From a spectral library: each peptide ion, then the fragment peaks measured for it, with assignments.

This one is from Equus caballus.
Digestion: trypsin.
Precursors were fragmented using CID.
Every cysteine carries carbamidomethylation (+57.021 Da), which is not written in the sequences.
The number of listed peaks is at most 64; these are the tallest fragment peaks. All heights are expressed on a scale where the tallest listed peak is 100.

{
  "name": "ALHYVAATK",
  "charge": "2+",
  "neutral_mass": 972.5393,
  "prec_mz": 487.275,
  "mz_array": [72.08,74.06,84.08,86.10,93.05,110.07,111.07,112.09,122.96,130.10,147.11,155.12,157.13,171.14,183.11,186.08,200.14,228.13,230.95,248.16,248.72,319.19,322.19,325.18,339.13,341.21,355.19,367.88,370.23,370.27,374.59,388.19,390.23,394.52,395.21,409.00,409.18,414.23,427.74,435.69,447.25,457.25,458.25,467.07,470.26,485.25,488.89,489.16,489.30,490.31,515.25,542.27,584.31,643.32,652.37,652.85,655.35,726.39,790.81,804.77,902.51],
  "intensity_array": [20,7,36,17,14,31,5,26,6,9,22,24,34,4,3,12,16,30,8,42,5,9,37,6,20,21,6,16,16,3,7,15,16,5,100,10,5,17,3,4,3,13,15,5,14,20,7,9,17,4,10,6,12,13,36,5,3,10,3,6,7],
  "ann": ["imm. V","","imm. K-NH3","imm. L/I","","imm. H","","","","","","","a2","","","","","","","y2","","y3","b3","","","","","","","","","","y4","","y7²⁺","","","b8²⁺","","","","a4","","","","b4","","","y5","","","","b5","","y6","","b6","b7","","","y8"]
}
Est. probability: 99%

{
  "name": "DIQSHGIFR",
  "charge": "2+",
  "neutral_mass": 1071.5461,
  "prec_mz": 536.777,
  "mz_array": [70.06,86.10,110.07,122.08,129.10,159.09,160.10,172.08,174.14,175.12,195.09,196.84,201.12,214.12,221.07,226.12,229.12,242.19,246.15,249.16,261.16,262.17,272.17,277.12,311.68,312.16,315.18,323.19,338.63,389.24,405.21,406.09,408.21,413.71,414.71,422.72,433.21,437.12,443.19,470.25,479.76,486.58,492.29,496.74,508.28,510.65,515.25,515.77,519.22,528.26,538.53,553.26,563.25,564.49,629.35,667.32,699.21,716.38,721.40,747.87,772.92,827.27,844.43,876.69],
  "intensity_array": [31,33,20,17,24,15,36,44,59,67,27,16,100,46,17,27,27,52,36,15,13,17,78,42,20,19,35,32,17,55,32,55,16,16,44,36,14,17,36,13,13,33,22,36,16,12,12,13,40,29,15,14,19,14,14,19,12,73,24,18,21,20,37,15],
  "ann": ["","imm. L/I","imm. H","","","","","","","y1","","","a2","","","","b2","","","","","","","","","","y5²⁺","","","","","","","","","y7²⁺","","","","y8-H2O²⁺","","","y4","","","","","","","precursor-NH3²⁺","","","b5-H2O","","y5","","","y6","","","","","y7",""]
}
Est. probability: 99%